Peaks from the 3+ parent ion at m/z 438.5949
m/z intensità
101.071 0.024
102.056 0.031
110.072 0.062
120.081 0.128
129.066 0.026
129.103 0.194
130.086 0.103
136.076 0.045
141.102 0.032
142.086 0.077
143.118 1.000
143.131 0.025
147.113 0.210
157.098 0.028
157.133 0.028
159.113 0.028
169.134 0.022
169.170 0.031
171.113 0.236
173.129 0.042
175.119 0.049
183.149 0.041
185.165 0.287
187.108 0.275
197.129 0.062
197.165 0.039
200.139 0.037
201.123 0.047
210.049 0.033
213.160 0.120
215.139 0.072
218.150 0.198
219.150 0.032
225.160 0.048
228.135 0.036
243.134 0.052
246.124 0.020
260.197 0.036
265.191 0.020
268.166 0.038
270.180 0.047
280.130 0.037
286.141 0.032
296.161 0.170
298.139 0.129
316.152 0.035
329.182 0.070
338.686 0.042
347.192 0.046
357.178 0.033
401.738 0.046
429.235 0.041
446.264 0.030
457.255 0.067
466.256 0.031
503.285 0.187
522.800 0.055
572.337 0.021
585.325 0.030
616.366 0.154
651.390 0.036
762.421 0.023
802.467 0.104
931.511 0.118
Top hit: GIVLEK[Carboxymethyl]IGVEAK [favoured]
Neutral mass: 1312.763 Da
Fragment annotation: 143.12 -> a2, 185.17 -> internal IV-CO, 171.11 -> b2, 147.11 -> y1, 218.15 -> y2, 129.10 -> y1-H2O, 503.29 -> y5, 616.37 -> y6, 298.14 -> internal EK[Carboxymethyl]-H2O, 213.16 -> internal IV, 931.51 -> y8, 802.47 -> y7, 130.09 -> y1-NH3, 215.14 -> internal LE-CO, 329.18 -> y3-H2O, 457.26 -> y8-H2O++, 522.80 -> y9++, 243.13 -> internal LE, 270.18 -> b3, 201.12 -> y2-NH3, 401.74 -> y7++, 347.19 -> y3, 429.24 -> y4-NH3, 200.14 -> y2-H2O, 316.15 -> internal EK[Carboxymethyl], 357.18 -> internal GVEA, 286.14 -> internal GVE, 466.26 -> y8++, 102.06 -> Imm-E, 446.26 -> y4, 157.10 -> internal GV, 572.34 -> y10++

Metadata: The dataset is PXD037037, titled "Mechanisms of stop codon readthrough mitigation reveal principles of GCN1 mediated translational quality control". The study's record names Caenorhabditis elegans and Homo sapiens. The sample was digested using trypsin. Fragmentation by HCD; spectra measured on Q Exactive HF.